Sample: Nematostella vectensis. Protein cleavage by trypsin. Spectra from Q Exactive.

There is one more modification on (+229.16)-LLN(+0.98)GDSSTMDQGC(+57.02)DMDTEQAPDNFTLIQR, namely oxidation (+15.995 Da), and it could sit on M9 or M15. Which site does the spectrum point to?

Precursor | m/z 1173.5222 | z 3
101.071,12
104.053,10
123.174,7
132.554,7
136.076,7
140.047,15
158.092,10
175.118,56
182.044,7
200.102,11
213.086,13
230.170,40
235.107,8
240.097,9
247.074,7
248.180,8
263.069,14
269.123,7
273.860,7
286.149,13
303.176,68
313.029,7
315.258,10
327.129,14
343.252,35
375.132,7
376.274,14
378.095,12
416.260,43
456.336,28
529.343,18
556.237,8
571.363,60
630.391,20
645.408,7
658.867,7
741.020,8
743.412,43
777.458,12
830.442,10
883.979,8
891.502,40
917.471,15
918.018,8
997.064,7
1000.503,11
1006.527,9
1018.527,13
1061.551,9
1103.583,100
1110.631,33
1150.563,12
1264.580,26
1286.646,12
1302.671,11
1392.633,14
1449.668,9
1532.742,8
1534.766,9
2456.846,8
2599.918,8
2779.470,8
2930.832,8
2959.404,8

The modification must be on M15, not on M9, to fit b10 at 1264.580 and b12 at 1449.668. The site is M15: (+229.16)-LLN(+0.98)GDSSTMDQGC(+57.02)DM(+15.99)DTEQAPDNFTLIQR.

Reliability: near certain
Labelled peaks: 1103.583: y9, 303.176: y2, 571.363: b3, 175.118: y1, 743.412: b5, 416.260: y3, 230.170: cleaved tag, 891.502: y7, 343.252: b1, 456.336: b2, 1264.580: b10, 630.391: y5, 529.343: y4, 917.471: b7, 263.069: int(DM(+15.99)), 327.129: int(PDN), 213.086: int(PD), 286.149: y2-17, 1018.527: b8, 101.071: Q immonium, 378.095: int(DM(+15.99)D), 777.458: y6, 1000.503: b8-18, 1302.671: y11, 200.102: int(QA), 830.442: b6, 104.053: M immonium, 315.258: a1, 158.092: y1-17, 1006.527: y8, 1449.668: b12, 375.132: int(MDQ), 247.074: int(MD)